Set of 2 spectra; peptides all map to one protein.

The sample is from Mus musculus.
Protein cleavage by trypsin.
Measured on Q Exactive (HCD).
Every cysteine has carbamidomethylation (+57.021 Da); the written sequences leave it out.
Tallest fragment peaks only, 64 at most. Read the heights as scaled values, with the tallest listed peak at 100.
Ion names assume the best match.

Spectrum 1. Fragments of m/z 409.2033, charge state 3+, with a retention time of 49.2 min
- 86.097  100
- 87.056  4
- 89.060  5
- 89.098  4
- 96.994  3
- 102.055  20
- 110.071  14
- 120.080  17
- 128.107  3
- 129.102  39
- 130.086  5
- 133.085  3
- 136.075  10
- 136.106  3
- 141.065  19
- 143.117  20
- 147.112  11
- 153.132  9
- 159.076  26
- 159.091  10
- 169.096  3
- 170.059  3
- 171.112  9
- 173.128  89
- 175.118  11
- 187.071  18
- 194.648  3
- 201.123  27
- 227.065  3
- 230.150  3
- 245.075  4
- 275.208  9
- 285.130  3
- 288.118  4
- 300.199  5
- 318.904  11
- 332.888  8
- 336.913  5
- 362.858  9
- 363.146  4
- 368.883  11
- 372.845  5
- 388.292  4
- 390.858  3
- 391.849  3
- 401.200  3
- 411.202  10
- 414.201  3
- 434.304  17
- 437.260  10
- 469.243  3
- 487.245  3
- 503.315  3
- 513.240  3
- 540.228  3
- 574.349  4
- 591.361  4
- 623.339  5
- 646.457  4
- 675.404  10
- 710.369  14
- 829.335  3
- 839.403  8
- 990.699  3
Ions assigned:
mz,ion
153.13,y1
300.20,y2
437.26,y3
623.34,y4
710.37,y5
839.40,y6
513.24,y8++
201.12,b2
136.11,y1-NH3
411.20,y6-H2O++
173.13,a2
230.15,a3
143.12,internal LG-CO
159.08,internal GE-CO
171.11,internal LG
187.07,internal GE
86.10,imm. L/I
102.06,imm. E
110.07,imm. H
120.08,imm. F
159.09,imm. W
Top candidate: SLGEESWHFK(+6) - firm

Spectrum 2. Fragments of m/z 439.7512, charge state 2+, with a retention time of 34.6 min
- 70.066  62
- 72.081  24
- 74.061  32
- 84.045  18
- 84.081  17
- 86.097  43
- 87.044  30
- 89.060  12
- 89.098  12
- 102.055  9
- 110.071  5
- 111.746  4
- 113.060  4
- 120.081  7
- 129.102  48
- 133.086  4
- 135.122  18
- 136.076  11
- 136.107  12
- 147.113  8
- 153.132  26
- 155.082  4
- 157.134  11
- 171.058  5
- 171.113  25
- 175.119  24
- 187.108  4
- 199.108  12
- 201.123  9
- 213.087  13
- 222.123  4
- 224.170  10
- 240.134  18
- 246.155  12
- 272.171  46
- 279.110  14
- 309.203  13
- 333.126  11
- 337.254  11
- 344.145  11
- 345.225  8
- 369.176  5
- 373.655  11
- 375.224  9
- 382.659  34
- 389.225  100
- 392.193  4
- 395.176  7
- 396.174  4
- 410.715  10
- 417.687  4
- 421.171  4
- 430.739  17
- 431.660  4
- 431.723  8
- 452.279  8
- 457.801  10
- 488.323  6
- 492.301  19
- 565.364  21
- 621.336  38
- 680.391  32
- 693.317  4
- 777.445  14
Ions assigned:
mz,ion
153.13,y1
224.17,y2
337.25,y3
452.28,y4
565.36,y5
680.39,y6
777.45,y7
389.23,y7++
199.11,b2
135.12,y1-H2O
136.11,y1-NH3
74.06,a1
171.11,a2
213.09,internal PD
344.15,internal DID
70.07,imm. P
86.10,imm. L/I
Top candidate: TPDIDLAK(+6) - firm

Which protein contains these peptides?
Neural cell adhesion molecule 1 (Ncam1, P13595).

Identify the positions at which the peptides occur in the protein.
SLGEESWHFK (540-549), TPDIDLAK (1030-1037).

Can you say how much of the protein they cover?
Coverage 2% (18/1115 residues).